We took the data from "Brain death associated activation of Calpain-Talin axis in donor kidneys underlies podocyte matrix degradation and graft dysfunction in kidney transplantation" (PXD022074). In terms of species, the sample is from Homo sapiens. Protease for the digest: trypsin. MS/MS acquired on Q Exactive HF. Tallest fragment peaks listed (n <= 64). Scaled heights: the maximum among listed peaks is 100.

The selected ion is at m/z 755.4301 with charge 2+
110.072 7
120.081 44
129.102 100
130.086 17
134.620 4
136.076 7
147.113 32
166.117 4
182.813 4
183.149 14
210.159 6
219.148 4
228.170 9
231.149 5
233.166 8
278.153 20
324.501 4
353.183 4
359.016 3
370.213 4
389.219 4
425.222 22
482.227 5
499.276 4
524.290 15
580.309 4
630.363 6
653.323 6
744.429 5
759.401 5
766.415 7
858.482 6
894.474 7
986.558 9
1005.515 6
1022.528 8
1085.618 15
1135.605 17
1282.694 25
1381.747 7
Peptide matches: {"KVFLQQLEVFMK": "99%"}
Elemental formula: C72H116N16O17S
Theoretical neutral mass: 1508.8425 Da
Precursor mass error: +2.1 ppm
Matched intensity: 79%
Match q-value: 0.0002
Species: Homo sapiens
Precursor neutral mass: 1508.846 Da
Stretches of unproven order: none
Peak identities: 120.081 imm F; 129.102 y(1)-H2O; 130.086 y(1)-NH3; 147.113 y(1); 210.159 b(2)-H2O; 228.170 b(2); 278.153 y(2); 389.219 FLQ internal; 425.222 y(3); 524.290 y(4); 653.323 y(5); 744.429 b(6); 766.415 y(6); 894.474 y(7); 986.558 b(8); 1005.515 y(8)-NH3; 1022.528 y(8); 1085.618 b(9); 1135.605 y(9); 1282.694 y(10); 1381.747 y(11)